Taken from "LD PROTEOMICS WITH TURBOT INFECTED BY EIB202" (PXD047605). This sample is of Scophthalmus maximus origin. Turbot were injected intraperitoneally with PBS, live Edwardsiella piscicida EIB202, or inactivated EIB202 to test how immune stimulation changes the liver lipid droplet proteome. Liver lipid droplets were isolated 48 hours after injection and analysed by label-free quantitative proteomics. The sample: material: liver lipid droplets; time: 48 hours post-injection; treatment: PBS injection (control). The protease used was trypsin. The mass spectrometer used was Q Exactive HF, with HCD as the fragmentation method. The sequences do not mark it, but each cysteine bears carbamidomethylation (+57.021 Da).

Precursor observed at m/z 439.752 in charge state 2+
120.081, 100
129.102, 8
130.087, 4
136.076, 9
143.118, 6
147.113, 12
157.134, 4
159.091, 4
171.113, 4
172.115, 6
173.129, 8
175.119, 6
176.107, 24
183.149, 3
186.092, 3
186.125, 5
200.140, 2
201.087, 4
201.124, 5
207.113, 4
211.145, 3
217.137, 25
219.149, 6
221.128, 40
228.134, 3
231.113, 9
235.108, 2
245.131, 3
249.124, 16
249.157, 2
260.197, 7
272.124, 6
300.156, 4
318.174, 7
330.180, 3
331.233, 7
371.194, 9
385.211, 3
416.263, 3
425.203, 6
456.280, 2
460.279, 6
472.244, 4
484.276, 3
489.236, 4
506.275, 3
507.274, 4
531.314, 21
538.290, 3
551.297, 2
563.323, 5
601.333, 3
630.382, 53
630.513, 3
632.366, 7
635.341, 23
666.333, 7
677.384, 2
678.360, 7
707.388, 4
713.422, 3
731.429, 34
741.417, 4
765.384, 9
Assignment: FTVAEAIK
Confidence: 99%
Runners-up: none in contention
Calculated monoisotopic mass: 877.4909 Da
Matched intensity: 62%
Bond coverage: 7 of 7
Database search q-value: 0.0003
Measured neutral mass: 877.489 Da
Order not fixed by the main ion series: none
Interpreted peaks: y1 (147.113); y2 (260.197); y3 (331.233); y4 (460.279); y5 (531.314); y6 (630.382); y7 (731.429); b2 (249.124); y1-H2O (129.102); y1-NH3 (130.087); y7-H2O (713.422); b2-H2O (231.113); b3-H2O (330.180); a2 (221.128); internal-VA-CO (143.118); internal-VA (171.113); internal-TV-CO (173.129); internal-AE (201.087); internal-TV (201.124); internal-AEA (272.124); internal-VAE (300.156); internal-VAEA (371.194); internal-AEAI (385.211); Imm-F (120.081)